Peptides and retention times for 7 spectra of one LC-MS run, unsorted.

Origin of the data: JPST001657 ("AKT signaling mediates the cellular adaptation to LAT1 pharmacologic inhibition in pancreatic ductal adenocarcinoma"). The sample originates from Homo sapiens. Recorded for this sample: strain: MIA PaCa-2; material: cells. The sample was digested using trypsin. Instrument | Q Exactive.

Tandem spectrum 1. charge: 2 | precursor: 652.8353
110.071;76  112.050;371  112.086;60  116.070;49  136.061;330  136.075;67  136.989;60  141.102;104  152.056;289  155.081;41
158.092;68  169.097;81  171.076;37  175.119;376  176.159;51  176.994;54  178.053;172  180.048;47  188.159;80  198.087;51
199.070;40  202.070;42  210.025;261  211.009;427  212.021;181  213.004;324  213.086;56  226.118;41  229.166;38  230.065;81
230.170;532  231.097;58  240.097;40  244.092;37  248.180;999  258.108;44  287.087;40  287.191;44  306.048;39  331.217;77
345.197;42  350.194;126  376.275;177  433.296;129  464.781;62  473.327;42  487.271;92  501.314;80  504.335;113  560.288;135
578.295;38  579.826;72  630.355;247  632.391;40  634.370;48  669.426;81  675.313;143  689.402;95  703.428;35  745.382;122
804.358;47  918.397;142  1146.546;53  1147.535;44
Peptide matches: {"[TMT6plex]-GTGDN[Deamidated]ENLVR": "99%"}
Peak assignments: {"175.119": "y(1)", "501.314": "y(4)", "630.355": "y(5)", "745.382": "y(6)", "287.191": "b(1)", "560.288": "b(4)", "675.313": "b(5)", "804.358": "b(6)", "918.397": "b(7)", "158.092": "y(1)-NH3", "112.086": "immonium R-NH3", "230.170": "intact tag"}
tR = 54.7 min

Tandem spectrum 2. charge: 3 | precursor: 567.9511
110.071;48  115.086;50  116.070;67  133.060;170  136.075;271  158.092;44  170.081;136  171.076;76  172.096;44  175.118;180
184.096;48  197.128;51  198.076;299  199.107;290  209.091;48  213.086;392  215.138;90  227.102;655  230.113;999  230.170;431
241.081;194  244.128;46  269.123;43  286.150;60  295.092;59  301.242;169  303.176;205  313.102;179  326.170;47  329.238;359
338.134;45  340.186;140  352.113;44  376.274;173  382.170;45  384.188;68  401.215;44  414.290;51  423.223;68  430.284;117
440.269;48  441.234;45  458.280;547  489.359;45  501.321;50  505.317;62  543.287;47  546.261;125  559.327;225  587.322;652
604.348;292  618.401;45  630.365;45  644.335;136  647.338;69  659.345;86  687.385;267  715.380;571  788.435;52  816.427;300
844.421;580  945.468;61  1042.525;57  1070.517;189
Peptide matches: {"[TMT6plex]-VEEQEPELTSTPN": "99%"}
Peak assignments: {"133.060": "y(1)", "230.113": "y(2)", "329.238": "b(1)", "458.280": "b(2)", "587.322": "b(3)", "715.380": "b(4)", "844.421": "b(5)", "1070.517": "b(7)", "213.086": "y(2)-NH3", "440.269": "b(2)-H2O", "301.242": "a(1)", "430.284": "a(2)", "559.327": "a(3)", "687.385": "a(4)", "816.427": "a(5)", "1042.525": "a(7)", "197.128": "internal LT-H2O", "199.107": "internal TP", "209.091": "internal EP-H2O", "215.138": "internal LT", "227.102": "internal EP", "340.186": "internal PEL", "441.234": "internal PELT", "230.170": "intact tag"}
tR = 79.2 min

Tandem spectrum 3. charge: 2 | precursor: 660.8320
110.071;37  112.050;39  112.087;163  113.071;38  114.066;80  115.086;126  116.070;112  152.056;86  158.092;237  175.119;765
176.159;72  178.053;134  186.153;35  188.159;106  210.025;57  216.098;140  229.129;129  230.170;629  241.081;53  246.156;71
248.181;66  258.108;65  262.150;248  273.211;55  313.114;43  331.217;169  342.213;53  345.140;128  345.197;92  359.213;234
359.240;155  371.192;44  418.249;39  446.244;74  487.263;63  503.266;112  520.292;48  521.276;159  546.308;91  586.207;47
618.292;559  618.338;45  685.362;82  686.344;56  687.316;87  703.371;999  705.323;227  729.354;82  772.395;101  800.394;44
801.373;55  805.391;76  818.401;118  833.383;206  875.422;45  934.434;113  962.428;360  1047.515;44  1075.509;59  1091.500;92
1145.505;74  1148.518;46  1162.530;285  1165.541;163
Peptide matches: {"[TMT6plex]-ESGN[Deamidated]SQELAR": "99%"}
Peak assignments: {"175.119": "y(1)", "246.156": "y(2)", "359.240": "y(3)", "703.371": "y(6)", "818.401": "y(7)", "875.422": "y(8)", "359.213": "b(1)", "446.244": "b(2)", "503.266": "b(3)", "618.292": "b(4)", "705.323": "b(5)", "833.383": "b(6)", "962.428": "b(7)", "1075.509": "b(8)", "158.092": "y(1)-NH3", "229.129": "y(2)-NH3", "342.213": "y(3)-NH3", "685.362": "y(6)-H2O", "686.344": "y(6)-NH3", "800.394": "y(7)-H2O", "801.373": "y(7)-NH3", "687.316": "b(5)-H2O", "331.217": "a(1)", "418.249": "a(2)", "805.391": "a(6)", "934.434": "a(7)", "1047.515": "a(8)", "216.098": "internal SQ", "258.108": "internal QE", "345.140": "internal SQE", "371.192": "internal QEL", "112.087": "immonium R-NH3", "230.170": "intact tag"}
tR = 46.0 min

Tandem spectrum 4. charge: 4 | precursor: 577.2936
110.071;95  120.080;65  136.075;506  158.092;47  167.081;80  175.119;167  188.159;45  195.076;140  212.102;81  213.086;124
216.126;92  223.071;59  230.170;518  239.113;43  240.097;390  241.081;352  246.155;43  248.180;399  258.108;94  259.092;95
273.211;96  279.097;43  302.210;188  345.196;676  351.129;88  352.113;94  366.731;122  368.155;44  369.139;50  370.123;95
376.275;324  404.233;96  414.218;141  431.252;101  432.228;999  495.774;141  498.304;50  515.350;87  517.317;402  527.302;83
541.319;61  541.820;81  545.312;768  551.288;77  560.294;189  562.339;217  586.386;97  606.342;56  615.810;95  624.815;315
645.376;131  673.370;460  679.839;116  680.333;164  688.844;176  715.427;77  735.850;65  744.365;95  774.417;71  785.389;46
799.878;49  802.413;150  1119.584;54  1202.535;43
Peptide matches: {"[TMT6plex]-N[Deamidated]SLQEQQEEEEEARK[TMT6plex]": "99%"}
Peak assignments: {"376.275": "y(1)", "302.210": "y(3)++", "366.731": "y(4)++", "431.252": "y(5)++", "495.774": "y(6)++", "1119.584": "y(7)", "560.294": "y(7)++", "624.815": "y(8)++", "688.844": "y(9)++", "345.196": "b(1)", "432.228": "b(2)", "545.312": "b(3)", "673.370": "b(4)", "802.413": "b(5)", "515.350": "y(2)-NH3", "586.386": "y(3)-NH3", "715.427": "y(4)-NH3", "551.288": "y(7)-H2O++", "615.810": "y(8)-H2O++", "679.839": "y(9)-H2O++", "680.333": "y(9)-NH3++", "744.365": "y(10)-NH3++", "414.218": "b(2)-H2O", "527.302": "b(3)-H2O", "785.389": "b(5)-NH3", "404.233": "a(2)", "517.317": "a(3)", "645.376": "a(4)", "774.417": "a(5)", "240.097": "internal QE-H2O", "241.081": "internal EE-H2O", "258.108": "internal QE", "259.092": "internal EE", "230.170": "intact tag"}
tR = 65.3 min

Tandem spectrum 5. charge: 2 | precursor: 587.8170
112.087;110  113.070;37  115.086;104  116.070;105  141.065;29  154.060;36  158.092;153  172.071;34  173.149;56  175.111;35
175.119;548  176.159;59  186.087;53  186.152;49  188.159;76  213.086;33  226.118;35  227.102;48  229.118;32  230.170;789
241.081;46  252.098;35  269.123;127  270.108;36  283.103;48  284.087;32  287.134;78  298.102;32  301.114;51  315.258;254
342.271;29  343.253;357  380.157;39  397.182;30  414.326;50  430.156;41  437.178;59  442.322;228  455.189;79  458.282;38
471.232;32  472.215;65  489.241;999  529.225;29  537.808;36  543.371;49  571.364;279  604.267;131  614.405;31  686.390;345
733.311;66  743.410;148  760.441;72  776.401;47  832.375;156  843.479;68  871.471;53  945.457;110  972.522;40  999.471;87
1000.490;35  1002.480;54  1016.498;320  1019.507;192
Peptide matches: {"[TMT6plex]-IVEN[Deamidated]GQER": "99%"}
Peak assignments: {"175.119": "y(1)", "489.241": "y(4)", "604.267": "y(5)", "733.311": "y(6)", "832.375": "y(7)", "343.253": "b(1)", "442.322": "b(2)", "571.364": "b(3)", "686.390": "b(4)", "743.410": "b(5)", "871.471": "b(6)", "158.092": "y(1)-NH3", "287.134": "y(2)-NH3", "471.232": "y(4)-H2O", "472.215": "y(4)-NH3", "315.258": "a(1)", "414.326": "a(2)", "543.371": "a(3)", "843.479": "a(6)", "186.087": "internal GQ", "229.118": "internal VE", "301.114": "internal N[Deamidated]GQ", "430.156": "internal EN[Deamidated]GQ", "112.087": "immonium R-NH3", "230.170": "intact tag"}
tR = 51.1 min

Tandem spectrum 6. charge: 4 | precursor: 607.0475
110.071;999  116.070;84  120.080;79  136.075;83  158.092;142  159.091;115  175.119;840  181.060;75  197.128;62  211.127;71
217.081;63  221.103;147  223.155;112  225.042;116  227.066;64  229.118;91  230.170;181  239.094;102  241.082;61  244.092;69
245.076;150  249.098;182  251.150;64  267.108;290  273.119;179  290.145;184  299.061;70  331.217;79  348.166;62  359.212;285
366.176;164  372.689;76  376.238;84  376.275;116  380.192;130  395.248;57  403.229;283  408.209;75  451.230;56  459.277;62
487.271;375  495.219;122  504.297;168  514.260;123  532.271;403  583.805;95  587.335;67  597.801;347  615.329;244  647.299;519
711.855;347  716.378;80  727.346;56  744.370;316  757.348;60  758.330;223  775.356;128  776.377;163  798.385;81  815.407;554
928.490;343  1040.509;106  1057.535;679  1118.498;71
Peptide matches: {"[TMT6plex]-EQQEAIEHIDEVQN[Deamidated]EIDR": "99%"}
Peak assignments: {"175.119": "y(1)", "290.145": "y(2)", "403.229": "y(3)", "532.271": "y(4)", "647.299": "y(5)", "775.356": "y(6)", "1118.498": "y(9)", "359.212": "b(1)", "487.271": "b(2)", "615.329": "b(3)", "744.370": "b(4)", "815.407": "b(5)", "928.490": "b(6)", "1057.535": "b(7)", "597.801": "b(8)++", "711.855": "b(10)++", "776.377": "b(11)++", "158.092": "y(1)-NH3", "273.119": "y(2)-NH3", "514.260": "y(4)-H2O", "757.348": "y(6)-H2O", "758.330": "y(6)-NH3", "727.346": "b(4)-NH3", "798.385": "b(5)-NH3", "1040.509": "b(7)-NH3", "331.217": "a(1)", "459.277": "a(2)", "587.335": "a(3)", "716.378": "a(4)", "217.081": "internal DE-CO", "223.155": "internal HI-CO", "227.066": "internal DE-H2O", "229.118": "internal ID", "244.092": "internal QN[Deamidated]", "245.076": "internal DE", "249.098": "internal EH-H2O", "251.150": "internal HI", "267.108": "internal EH", "366.176": "internal HID", "380.192": "internal IEH", "451.230": "internal AIEH", "495.219": "internal EHID", "110.071": "immonium H", "230.170": "intact tag"}
tR = 104.1 min

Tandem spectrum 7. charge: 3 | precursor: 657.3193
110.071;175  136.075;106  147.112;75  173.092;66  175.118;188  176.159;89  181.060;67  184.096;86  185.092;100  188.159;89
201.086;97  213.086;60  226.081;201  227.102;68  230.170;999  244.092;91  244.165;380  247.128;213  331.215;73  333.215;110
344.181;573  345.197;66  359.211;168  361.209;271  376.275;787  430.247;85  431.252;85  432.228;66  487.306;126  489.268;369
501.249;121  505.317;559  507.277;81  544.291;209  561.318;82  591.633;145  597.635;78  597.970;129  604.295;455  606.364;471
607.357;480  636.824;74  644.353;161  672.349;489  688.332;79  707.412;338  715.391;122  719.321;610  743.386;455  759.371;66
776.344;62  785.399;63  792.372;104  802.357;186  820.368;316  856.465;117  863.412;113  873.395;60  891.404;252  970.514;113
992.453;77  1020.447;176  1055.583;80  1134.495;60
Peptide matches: {"[TMT6plex]-MQN[Deamidated]DTAENETTEK[TMT6plex]": "99%"}
Peak assignments: {"376.275": "y(1)", "505.317": "y(2)", "606.364": "y(3)", "707.412": "y(4)", "361.209": "b(1)", "489.268": "b(2)", "604.295": "b(3)", "719.321": "b(4)", "820.368": "b(5)", "891.404": "b(6)", "1020.447": "b(7)", "1134.495": "b(8)", "487.306": "y(2)-H2O", "802.357": "b(5)-H2O", "873.395": "b(6)-H2O", "333.215": "a(1)", "792.372": "a(5)", "863.412": "a(6)", "992.453": "a(7)", "230.170": "intact tag"}
tR = 63.8 min